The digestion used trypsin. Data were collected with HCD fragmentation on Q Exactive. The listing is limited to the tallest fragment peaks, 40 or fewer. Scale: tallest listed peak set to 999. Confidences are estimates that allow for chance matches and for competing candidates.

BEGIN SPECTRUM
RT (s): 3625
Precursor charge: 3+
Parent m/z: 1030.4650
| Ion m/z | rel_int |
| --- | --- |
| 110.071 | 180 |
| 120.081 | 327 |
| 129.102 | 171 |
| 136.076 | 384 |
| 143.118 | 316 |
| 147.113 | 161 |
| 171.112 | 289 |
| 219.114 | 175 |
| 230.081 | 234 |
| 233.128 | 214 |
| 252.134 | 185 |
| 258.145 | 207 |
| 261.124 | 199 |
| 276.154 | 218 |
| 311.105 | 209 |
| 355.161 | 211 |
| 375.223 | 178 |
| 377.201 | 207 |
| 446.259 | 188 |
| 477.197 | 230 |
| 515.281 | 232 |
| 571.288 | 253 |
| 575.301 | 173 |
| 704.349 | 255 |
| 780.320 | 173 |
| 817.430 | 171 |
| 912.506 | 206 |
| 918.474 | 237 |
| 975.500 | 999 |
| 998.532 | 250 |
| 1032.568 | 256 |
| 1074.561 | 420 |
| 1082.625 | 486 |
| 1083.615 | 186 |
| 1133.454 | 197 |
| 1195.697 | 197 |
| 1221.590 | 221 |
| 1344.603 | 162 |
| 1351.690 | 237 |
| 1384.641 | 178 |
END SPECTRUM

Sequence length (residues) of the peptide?
Length: 27 residues.

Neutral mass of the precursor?
3088.373 Da, obtained as 3 × (m/z − 1.00728).

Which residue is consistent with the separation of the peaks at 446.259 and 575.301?
The spacing of 129.042 matches glutamate (E), whose residue mass is 129.043.

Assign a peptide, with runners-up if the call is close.
* GIM[Oxidation]DGDYDHLPEQAFYM[Oxidation]VGTIEEAVEK - near certain, 99%

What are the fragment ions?
imm(H) at 110.07 | imm(F) at 120.08 | y(1)-18 at 129.10 | imm(Y) at 136.08 | a(2) at 143.12 | y(1) at 147.11 | b(2) at 171.11 | int(AF) at 219.11 | y(2)-18 at 258.15 | int(IM[Oxidation]) at 261.12 | y(2) at 276.15 | int(YM[Oxidation]) at 311.11 | int(PEQ) at 355.16 | y(3) at 375.22 | y(4) at 446.26 | y(5) at 575.30 | y(6) at 704.35 | y(7) at 817.43 | y(8) at 918.47 | y(9) at 975.50 | y(10) at 1074.56 | b(10) at 1133.45 | y(11) at 1221.59

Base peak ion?
The signal at m/z 975.500 corresponds to y(9), namely the last 9 residues (GTIEEAVEK), charge 1+.

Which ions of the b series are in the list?
b2 and b10.

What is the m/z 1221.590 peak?
m/z: 1221.590 | Ion: y(11) | Description: the last 11 residues (MVGTIEEAVEK), charge 1+